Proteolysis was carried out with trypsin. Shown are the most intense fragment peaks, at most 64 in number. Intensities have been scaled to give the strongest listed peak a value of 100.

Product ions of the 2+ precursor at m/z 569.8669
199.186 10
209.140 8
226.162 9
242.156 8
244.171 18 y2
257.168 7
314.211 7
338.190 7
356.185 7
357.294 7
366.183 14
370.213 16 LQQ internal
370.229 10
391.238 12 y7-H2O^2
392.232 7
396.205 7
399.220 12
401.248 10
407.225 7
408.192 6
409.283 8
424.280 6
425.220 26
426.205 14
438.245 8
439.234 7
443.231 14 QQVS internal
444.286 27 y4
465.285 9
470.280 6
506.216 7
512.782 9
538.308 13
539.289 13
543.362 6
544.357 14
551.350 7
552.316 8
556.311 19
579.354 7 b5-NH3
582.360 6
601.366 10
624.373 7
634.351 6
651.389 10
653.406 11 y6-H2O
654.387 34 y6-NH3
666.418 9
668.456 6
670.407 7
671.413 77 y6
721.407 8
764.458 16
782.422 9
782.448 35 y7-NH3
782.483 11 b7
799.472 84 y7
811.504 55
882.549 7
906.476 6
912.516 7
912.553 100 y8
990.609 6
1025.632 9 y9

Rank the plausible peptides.
LLLQQVSLPK
Probability correct: 99%
Next best: none

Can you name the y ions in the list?
y2, y4, y6, y7, y8 and y9.

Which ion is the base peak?
What appears at m/z 912.553 is y8, namely the last 8 residues (LQQVSLPK), charge 1+.

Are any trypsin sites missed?
No missed sites.

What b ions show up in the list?
b7.